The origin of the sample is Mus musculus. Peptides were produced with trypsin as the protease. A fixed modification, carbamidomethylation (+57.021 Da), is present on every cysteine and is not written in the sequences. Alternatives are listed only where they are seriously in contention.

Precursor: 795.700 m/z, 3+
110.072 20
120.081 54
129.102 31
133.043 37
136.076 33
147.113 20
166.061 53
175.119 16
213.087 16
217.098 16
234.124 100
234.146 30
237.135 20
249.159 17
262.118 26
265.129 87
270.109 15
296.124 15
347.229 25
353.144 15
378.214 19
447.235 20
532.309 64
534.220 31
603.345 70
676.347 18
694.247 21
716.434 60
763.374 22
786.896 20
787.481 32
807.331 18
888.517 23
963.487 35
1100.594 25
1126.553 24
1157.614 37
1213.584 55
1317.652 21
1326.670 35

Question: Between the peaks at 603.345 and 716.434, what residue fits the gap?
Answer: Peak-to-peak difference 113.089; matches leucine or isoleucine (L/I), residue mass 113.084.

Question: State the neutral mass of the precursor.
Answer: The m/z less the proton mass (1.00728), all multiplied by 3, is 2384.078 Da.

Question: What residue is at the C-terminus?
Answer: The residue is lysine (K).

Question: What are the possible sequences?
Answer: NFPGSYECICGPDTALAGQISK
Reliability: near certain

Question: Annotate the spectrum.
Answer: 120.081 [imm F] | 129.102 [y1-18] | 133.043 [imm C(cam)] | 136.076 [imm Y] | 147.113 [y1] | 213.087 [internal-PD] | 234.124 [a2] | 234.146 [y2] | 262.118 [b2] | 270.109 [internal-GPD] | 347.229 [y3] | 532.309 [y5] | 534.220 [internal-PGSYE] | 603.345 [y6] | 694.247 [internal-PGSYEC] | 716.434 [y7] | 888.517 [y9] | 1100.594 [y11] | 1157.614 [y12] | 1317.652 [y13]

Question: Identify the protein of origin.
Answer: Thrombomodulin (Thbd, P15306), residues 456 to 477; the same sequence is also encoded elsewhere (other genes: 1).